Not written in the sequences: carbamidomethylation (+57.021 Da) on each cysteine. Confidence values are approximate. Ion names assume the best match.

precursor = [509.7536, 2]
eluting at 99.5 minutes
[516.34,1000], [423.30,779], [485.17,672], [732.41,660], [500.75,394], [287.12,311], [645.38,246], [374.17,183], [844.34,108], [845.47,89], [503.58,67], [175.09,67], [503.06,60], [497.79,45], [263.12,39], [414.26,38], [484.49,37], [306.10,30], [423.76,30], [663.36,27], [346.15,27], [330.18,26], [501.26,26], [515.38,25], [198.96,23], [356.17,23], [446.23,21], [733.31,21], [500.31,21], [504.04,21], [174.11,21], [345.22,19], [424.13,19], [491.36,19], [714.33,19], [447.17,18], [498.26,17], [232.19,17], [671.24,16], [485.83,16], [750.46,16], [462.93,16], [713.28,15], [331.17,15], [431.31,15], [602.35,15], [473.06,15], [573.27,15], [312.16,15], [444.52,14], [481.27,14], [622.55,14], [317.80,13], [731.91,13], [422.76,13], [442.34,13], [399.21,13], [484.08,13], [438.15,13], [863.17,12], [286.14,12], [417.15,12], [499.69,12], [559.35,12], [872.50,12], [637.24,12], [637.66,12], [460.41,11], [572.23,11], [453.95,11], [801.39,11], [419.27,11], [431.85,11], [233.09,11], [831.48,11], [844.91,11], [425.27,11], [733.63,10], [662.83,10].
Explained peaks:
* 175.09 = y1 +R
* 306.10 = y2 +M
* 516.34 = y4 +PL
* 645.38 = y5 +E
* 732.41 = y6 +S
* 845.47 = y7 +L
* 423.30 = y7++
* 174.11 = b1 +[+42.0106]-M
* 287.12 = b2 +L
* 374.17 = b3 +S
* 844.34 = b7
* 356.17 = b3-H2O
* 485.17 = b4-H2O
* 346.15 = a3
* 500.75 = p-H2O++
* 733.31 = y6 iso1
Interpretation: [+42.0106]-MLSEPLMR
Confidence: 0.99
Mods: acetylation on the N-terminus
Precursor mass error: -6.0 ppm
Bonds covered: 6 of 7
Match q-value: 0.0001
From protein: Vacuolar iron transporter 1 (AB1Y20_013678, A0AB34IIW5)
Location: 1-8
Precursor neutral mass: 1017.493 Da
Order not shown by the fragments: P5-L6

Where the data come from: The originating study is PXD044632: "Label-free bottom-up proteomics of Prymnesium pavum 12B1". The origin of the sample is Prymnesium parvum. Proteins were digested with trypsin. Fragmentation: CID; instrument: Orbitrap Fusion. Fragment masses are of low resolution, good to about 0.5 m/z.